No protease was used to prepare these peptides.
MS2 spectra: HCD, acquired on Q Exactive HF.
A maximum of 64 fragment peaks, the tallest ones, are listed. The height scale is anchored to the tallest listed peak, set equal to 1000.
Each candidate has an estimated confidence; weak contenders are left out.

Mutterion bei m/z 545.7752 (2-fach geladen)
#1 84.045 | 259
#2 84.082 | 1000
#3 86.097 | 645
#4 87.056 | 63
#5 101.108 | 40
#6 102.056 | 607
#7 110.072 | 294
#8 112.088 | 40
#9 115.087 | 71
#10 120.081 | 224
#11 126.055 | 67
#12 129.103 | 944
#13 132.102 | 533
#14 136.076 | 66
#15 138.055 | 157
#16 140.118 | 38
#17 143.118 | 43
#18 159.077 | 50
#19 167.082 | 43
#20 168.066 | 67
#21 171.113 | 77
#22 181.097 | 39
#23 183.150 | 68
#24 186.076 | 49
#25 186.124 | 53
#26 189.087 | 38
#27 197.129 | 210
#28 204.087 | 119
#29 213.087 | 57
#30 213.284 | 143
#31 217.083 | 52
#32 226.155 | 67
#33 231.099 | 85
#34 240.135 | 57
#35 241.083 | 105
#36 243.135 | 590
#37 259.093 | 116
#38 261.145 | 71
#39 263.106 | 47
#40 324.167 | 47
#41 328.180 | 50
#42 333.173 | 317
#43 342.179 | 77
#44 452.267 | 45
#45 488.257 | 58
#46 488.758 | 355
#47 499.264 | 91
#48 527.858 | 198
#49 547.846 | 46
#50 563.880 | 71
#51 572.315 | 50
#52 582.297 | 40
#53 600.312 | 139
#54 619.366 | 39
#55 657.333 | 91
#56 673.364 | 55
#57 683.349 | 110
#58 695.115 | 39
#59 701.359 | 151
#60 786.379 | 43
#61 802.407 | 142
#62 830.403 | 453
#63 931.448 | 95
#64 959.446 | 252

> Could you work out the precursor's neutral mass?
The expression (m/z − 1.00728) × 2 evaluates to 1089.536 Da.

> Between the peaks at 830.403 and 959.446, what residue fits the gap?
Peak-to-peak difference 129.043; matches glutamate (E), residue mass 129.043.

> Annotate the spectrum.
imm E-H2O = 84.045, imm L/I = 86.097, imm N = 87.056, imm E = 102.056, imm R-NH3 = 112.088, y1 = 132.102, y2-H2O = 243.135, y2 = 261.145, b6-H2O^2 = 342.179, b4 = 499.264, a5 = 572.315, b5-H2O = 582.297, b5 = 600.312, a6 = 673.364, b6-H2O = 683.349, b6 = 701.359, a7 = 802.407, b7 = 830.403, a8 = 931.448, b8 = 959.446

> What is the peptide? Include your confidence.
1. REVNTTEEL, secure